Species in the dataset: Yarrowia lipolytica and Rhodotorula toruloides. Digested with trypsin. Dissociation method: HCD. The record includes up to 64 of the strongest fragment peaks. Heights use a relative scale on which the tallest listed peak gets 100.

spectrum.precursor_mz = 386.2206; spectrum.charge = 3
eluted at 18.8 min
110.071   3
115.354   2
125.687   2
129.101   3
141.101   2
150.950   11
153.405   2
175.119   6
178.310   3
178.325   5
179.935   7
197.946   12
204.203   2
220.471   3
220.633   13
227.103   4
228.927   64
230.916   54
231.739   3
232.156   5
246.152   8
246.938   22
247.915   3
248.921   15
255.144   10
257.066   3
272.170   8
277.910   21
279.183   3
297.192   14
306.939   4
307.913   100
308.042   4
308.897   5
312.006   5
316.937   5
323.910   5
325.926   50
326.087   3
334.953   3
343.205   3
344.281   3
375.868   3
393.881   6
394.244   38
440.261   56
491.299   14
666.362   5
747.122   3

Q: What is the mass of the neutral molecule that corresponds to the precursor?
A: In daltons, 1155.640, from (m/z − 1.00728) × 3.

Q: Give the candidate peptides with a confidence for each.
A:
1) KPAPPPEPAPR: confident, 99%

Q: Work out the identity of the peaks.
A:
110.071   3 ?
115.354   2 ?
125.687   2 ?
129.101   3 ?
141.101   2 ?
150.950   11 ?
153.405   2 ?
175.119   6 y1
178.310   3 ?
178.325   5 ?
179.935   7 ?
197.946   12 ?
204.203   2 ?
220.471   3 ?
220.633   13 y4++
227.103   4 ?
228.927   64 ?
230.916   54 ?
231.739   3 ?
232.156   5 ?
246.152   8 b5++
246.938   22 ?
247.915   3 ?
248.921   15 ?
255.144   10 y2-NH3
257.066   3 ?
272.170   8 y2
277.910   21 ?
279.183   3 b3-H2O
297.192   14 b3
306.939   4 ?
307.913   100 ?
308.042   4 ?
308.897   5 ?
312.006   5 ?
316.937   5 ?
323.910   5 ?
325.926   50 ?
326.087   3 ?
334.953   3 ?
343.205   3 y3
344.281   3 ?
375.868   3 ?
393.881   6 ?
394.244   38 b4
440.261   56 y4
491.299   14 b5
666.362   5 y6
747.122   3 ?

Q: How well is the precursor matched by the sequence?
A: Calc. m/z 386.2206, error -0.1 ppm.

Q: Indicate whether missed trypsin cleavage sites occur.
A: Zero.

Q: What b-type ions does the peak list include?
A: b3, b4 and b5.

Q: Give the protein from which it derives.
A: BY PROTMAP: gi|647394255|emb|CDR35483.1| RHTO0S01e00254g1_1 [Rhodosporidium toruloides] (FGENESH: predicted gene_10.335, A0A0K3CLQ3, Rhodotorula toruloides), residues 906 to 916; the same sequence is also encoded elsewhere (other genes: 2).